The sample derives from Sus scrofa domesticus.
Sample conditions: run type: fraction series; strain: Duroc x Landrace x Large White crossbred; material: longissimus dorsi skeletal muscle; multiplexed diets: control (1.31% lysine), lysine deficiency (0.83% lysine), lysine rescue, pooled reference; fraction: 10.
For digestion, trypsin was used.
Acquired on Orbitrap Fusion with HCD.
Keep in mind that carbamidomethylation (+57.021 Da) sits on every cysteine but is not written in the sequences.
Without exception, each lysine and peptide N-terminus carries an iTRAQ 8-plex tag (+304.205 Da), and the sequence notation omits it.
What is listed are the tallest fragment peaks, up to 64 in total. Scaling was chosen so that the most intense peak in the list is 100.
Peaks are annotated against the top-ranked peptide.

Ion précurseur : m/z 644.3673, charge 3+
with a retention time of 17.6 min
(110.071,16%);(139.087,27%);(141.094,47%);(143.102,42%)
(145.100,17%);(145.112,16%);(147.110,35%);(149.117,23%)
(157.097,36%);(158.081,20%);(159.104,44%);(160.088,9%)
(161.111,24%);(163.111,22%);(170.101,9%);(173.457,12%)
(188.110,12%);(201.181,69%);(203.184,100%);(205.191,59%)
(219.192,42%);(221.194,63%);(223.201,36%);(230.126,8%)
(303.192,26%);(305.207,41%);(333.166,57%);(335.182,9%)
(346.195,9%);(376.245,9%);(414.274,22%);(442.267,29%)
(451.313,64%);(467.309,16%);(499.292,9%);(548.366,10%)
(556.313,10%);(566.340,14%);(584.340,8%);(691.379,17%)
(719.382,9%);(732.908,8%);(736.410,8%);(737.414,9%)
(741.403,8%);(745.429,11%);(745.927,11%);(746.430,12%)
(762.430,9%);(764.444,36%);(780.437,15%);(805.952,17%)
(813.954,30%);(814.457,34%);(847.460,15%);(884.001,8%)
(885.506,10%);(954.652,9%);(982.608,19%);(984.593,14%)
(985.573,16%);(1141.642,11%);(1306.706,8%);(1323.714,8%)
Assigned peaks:
  451.313 y1 +K
  566.340 y2 +D
  780.437 y4 +P(+15.99)T
  745.429 y8++
  442.267 b1 +H
  499.292 b2 +G
  556.313 b3 +G
  719.382 b4 +Y
  762.430 y4-H2O
  736.410 y8-H2O++
  414.274 a1
  691.379 a4
  110.071 imm. H
  745.927 y8++ 13C
  746.430 y8++ 13C2
Sequences that fit: {"HGGYKP(+15.99)TDK": "35%", "something unlisted": "65%"}